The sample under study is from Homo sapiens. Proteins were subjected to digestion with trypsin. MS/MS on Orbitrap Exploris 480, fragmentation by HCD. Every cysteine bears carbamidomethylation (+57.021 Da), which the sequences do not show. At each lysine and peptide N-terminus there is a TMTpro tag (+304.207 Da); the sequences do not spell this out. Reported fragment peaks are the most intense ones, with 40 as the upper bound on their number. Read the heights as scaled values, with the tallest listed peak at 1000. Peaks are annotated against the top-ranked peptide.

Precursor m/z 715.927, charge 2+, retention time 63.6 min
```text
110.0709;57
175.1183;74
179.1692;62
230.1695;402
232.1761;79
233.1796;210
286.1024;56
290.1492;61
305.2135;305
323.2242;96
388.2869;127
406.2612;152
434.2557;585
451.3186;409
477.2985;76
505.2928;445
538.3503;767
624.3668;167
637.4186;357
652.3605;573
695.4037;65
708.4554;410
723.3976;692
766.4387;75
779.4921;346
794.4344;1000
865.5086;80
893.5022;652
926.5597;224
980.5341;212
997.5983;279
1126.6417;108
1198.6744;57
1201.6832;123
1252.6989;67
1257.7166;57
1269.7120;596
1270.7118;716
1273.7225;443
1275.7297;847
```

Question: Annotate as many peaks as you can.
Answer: 451.3186 (y1), 538.3503 (y2), 637.4186 (y3), 708.4554 (y4), 779.4921 (y5), 926.5597 (y6), 997.5983 (y7), 434.2557 (b1), 505.2928 (b2), 652.3605 (b3), 723.3976 (b4), 794.4344 (b5), 893.5022 (b6), 980.5341 (b7), 406.2612 (a1), 477.2985 (a2), 624.3668 (a3), 695.4037 (a4), 766.4387 (a5), 865.5086 (a6), 290.1492 (internal-AFA), 305.2135 (cleaved tag)

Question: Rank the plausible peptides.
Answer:
1. EAFAAVSK (99%)